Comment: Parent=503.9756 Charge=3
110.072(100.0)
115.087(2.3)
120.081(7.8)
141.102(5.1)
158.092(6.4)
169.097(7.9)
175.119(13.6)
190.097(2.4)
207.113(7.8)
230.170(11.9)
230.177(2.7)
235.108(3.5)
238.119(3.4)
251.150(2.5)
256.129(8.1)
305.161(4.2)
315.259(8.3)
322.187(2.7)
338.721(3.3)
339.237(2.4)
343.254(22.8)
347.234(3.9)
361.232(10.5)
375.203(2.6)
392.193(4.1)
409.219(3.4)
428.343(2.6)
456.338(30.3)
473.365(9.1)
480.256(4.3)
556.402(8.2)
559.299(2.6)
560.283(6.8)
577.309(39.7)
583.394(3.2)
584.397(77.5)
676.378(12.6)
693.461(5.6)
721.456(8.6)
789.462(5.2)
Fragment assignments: y1+ +R at 175.119, y2+ +F at 322.187, y3+ +S at 409.219, y4+ +A at 480.256, y5+ +P at 577.309, y6+ +V at 676.378, y7+ +L at 789.462, b1+ +(+229.16)-I at 343.254, b2+ +I at 456.338, b3+ +Q at 584.397, b4+ +H at 721.456, b4++ at 361.232, y1-NH3+ at 158.092, y2-NH3+ at 305.161, y3-NH3+ at 392.193, y5-H2O+ at 559.299, y5-NH3+ at 560.283, a1+ at 315.259, a2+ at 428.343, a3+ at 556.402, a4+ at 693.461, internal PA-CO at 141.102, internal PA at 169.097, internal SF-CO at 207.113, internal SF at 235.108, internal PAS-H2O at 238.119, internal HL at 251.150, internal PAS at 256.129, H immonium at 110.072, F immonium at 120.081, whole tag at 230.170
Suggested sequence: (+229.16)-IIQHLVPASFR (prob. 99%)
Modified residues: a TMT 6/10/11-plex tag on the N-terminus; Calculated monoisotopic mass: 1508.9030 Da; Mass error: +1.3 ppm; Matched intensity: 93%; Bond coverage: 10 of 10; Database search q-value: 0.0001; Stretches of unproven order: none

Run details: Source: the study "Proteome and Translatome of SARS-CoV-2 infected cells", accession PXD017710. The sample material stems from Homo sapiens. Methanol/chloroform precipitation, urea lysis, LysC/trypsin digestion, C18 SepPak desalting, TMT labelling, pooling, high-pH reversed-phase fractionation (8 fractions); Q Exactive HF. Enzyme used for proteolysis: trypsin. Instrument: Q Exactive HF; fragmentation: HCD.